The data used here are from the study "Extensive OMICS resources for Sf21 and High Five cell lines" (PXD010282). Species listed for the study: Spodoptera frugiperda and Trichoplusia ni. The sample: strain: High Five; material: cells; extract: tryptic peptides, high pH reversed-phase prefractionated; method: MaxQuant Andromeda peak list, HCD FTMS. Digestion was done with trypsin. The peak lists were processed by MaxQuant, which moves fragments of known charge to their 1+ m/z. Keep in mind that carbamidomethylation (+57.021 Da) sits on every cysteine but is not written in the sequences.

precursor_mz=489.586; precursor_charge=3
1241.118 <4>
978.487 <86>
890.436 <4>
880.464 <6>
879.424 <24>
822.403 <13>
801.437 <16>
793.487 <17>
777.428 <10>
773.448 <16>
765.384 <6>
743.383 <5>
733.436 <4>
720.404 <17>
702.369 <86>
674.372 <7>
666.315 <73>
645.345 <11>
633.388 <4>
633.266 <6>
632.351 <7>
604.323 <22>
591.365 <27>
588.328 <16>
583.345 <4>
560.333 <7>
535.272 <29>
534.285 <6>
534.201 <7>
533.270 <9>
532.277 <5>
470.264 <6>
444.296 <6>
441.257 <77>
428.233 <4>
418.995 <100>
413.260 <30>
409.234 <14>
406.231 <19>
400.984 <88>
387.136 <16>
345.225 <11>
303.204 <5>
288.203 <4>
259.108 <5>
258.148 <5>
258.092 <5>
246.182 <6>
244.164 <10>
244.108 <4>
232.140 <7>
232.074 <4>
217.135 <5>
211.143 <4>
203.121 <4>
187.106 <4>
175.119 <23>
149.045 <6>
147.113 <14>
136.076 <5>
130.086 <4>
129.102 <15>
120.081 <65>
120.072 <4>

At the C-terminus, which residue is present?
Lysine (K).

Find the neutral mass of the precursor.
Evaluating 3 × (m/z − 1.00728) gives 1465.736 Da.

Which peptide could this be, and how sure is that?
* RGGGLFGGVMESTAK (prob. 99%)

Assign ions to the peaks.
y1 +K	147.113
y4 +STA	406.231
y5 +E	535.272
y6 +M	666.315
y7 +V	765.384
y8 +G	822.403
y9 +G	879.424
b5	441.257
b6 +F	588.328
b7 +G	645.345
b8 +G	702.369
b9 +V	801.437
y1-H2O	129.102
y1-NH3	130.086
a5	413.260
a6	560.333
a8	674.372
a9	773.448
immonium F	120.081